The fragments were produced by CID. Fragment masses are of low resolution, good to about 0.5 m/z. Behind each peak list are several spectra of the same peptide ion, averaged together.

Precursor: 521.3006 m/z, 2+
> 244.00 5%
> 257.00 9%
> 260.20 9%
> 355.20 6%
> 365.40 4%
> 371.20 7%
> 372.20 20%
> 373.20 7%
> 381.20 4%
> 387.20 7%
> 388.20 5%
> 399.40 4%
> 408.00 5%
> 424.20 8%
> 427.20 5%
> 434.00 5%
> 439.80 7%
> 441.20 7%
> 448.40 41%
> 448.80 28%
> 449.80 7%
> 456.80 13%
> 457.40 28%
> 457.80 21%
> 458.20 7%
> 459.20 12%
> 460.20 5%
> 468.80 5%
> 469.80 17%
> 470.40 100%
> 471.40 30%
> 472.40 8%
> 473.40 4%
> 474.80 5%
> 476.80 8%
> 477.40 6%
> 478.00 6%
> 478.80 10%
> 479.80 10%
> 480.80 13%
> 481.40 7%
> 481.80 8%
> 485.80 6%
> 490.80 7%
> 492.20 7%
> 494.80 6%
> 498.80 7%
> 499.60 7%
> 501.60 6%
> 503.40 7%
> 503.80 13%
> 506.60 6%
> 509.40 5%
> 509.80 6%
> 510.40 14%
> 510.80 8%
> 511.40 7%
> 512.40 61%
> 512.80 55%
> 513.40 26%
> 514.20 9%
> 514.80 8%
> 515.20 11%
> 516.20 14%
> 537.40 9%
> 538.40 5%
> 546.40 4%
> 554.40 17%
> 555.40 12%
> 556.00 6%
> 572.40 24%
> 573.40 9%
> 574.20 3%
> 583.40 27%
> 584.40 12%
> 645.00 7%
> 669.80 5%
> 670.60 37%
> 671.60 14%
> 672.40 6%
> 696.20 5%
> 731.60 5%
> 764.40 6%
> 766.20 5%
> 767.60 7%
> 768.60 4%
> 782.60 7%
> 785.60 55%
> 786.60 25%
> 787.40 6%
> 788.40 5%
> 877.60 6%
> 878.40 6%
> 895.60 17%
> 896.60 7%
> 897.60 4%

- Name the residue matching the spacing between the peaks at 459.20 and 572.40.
  Delta = 113.20; match: leucine or isoleucine (L/I) (residue mass 113.08).

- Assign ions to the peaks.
  260.20,y2+
470.40,y4+
583.40,y5+
670.60,y6+
785.60,y7+
457.40,y8++
372.20,b4+
459.20,b5+
572.40,b6+
782.60,b8+
895.60,b9+
767.60,y7-H2O+
355.20,b4-NH3+
554.40,b6-H2O+
877.60,b9-H2O+
512.40,p-H2O++
373.20,b4+ isotope
471.40,y4+ isotope
573.40,b6+ isotope
584.40,y5+ isotope
671.60,y6+ isotope
786.60,y7+ isotope

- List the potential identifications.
  AGQDSLPILK
Assignment confidence: 99%